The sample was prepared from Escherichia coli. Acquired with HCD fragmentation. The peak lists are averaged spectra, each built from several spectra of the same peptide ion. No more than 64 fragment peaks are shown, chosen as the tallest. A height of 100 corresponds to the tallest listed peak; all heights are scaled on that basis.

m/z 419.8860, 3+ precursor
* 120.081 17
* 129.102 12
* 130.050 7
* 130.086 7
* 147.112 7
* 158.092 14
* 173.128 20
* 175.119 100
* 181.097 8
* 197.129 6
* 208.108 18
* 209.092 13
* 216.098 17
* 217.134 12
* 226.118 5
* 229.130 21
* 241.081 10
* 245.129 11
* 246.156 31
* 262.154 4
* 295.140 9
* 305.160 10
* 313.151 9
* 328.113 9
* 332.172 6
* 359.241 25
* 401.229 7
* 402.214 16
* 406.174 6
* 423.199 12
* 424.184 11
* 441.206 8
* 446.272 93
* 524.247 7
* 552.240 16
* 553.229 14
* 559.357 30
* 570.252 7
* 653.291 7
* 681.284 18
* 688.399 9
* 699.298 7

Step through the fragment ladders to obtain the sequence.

From precursor m/z 419.8860 and charge 3+, the neutral mass comes to 1256.636 Da.

The y series goes from the C-terminus, and its starting value is water plus a proton (19.018):
y1 175.119: +156.101 = R
y2 246.156: +71.037 = A
y3 359.241: +113.085 = L/I
y4 446.272: +87.031 = S
y5 559.357: +113.085 = L/I
y6 688.399: +129.042 = E
From the end of the y ladder to the whole peptide (MH+): 569.24 = residues left unassigned

b ladder from the N-terminus, baseline proton = 1.007:
b2 226.118: +225.111 = a gap that may be P + Q (this step gives no order)
b3 313.151: +87.033 = S
b4 441.206: +128.055 = Q
b5 570.252: +129.046 = E
b6 699.298: +129.046 = E

Reading, N- to C-terminus: [225.111 Da]SQEELSLAR (unresolved stretches are given as masses). Mass does not tell L from I, so L stands for either.

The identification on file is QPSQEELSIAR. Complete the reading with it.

225.111 = QP (calculated 225.111)
Calculated mass 1256.636 Da; observed 1256.636 Da.

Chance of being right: 99%
Fragment ions: y1-17 (158.092) | y1 (175.119) | b2-18 (208.108) | b2-17 (209.092) | SQ internal (216.098) | b2 (226.118) | y2-17 (229.130) | y2 (246.156) | b3-18 (295.140) | b3 (313.151) | y3 (359.241) | b4-18 (423.199) | b4-17 (424.184) | b4 (441.206) | y4 (446.272) | b5-18 (552.240) | b5-17 (553.229) | y5 (559.357) | b5 (570.252) | b6-18 (681.284) | y6 (688.399) | b6 (699.298)